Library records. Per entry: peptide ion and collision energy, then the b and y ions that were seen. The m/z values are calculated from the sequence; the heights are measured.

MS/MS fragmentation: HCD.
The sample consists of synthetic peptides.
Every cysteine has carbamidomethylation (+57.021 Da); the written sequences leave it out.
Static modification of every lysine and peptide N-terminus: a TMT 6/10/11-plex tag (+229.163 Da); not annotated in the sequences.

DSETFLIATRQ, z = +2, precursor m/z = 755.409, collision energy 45
147.076 29 y1
303.178 17 y2
345.197 75 b1
404.225 34 y3
432.229 28 b2
475.262 13 y4
561.272 62 b3
588.346 8 y5
662.319 100 b4
682.375 2 b10^2
701.430 5 y6
809.388 95 b5
848.499 4 y7
922.472 42 b6
949.547 7 y8
1035.556 6 b7
1078.589 2 y9
1106.593 2 b8
1165.621 12 y10

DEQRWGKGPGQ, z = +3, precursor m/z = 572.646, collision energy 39
147.076 35 y1
204.098 21 y2
301.151 45 y3
345.197 100 b1
358.172 41 y4
379.703 46 b4^2
386.729 3 y6^2
472.743 3 b5^2
474.240 89 b2
479.769 12 y7^2
501.254 5 b6^2
557.820 28 y8^2
602.298 34 b3
621.849 81 y9^2
686.370 72 y10^2
758.399 19 b4
785.431 6 b10^2
958.531 27 y7
1001.500 13 b6

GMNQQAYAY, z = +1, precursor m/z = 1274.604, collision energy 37
287.192 37 b1
418.232 35 b2
532.275 63 b3
660.334 76 b4
788.392 100 b5
859.429 49 b6
1022.493 14 b7
1093.530 4 b8

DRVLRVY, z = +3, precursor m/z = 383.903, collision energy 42
182.081 40 y1
251.153 100 b2^2
281.150 11 y2
300.687 22 b3^2
345.197 80 b1
357.229 21 b4^2
403.256 18 y6^2
435.280 5 b5^2
437.251 29 y3
501.298 6 b2
550.335 63 y4
600.367 6 b3
649.403 27 y5
713.451 16 b4

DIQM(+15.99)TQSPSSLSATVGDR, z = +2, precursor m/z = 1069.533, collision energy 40
175.119 47 y1
290.146 2 y2
345.197 100 b1
347.167 7 y3
446.236 9 y4
458.281 39 b2
547.283 9 y5
586.340 50 b3
618.321 7 y6
705.353 10 y7
733.375 4 b4
818.437 7 y8
834.423 3 b5
905.469 9 y9
962.481 4 b6
992.501 4 y10
1049.513 4 b7
1089.553 31 y11
1146.566 2 b8
1176.585 18 y12
1304.644 18 y13
1405.692 13 y14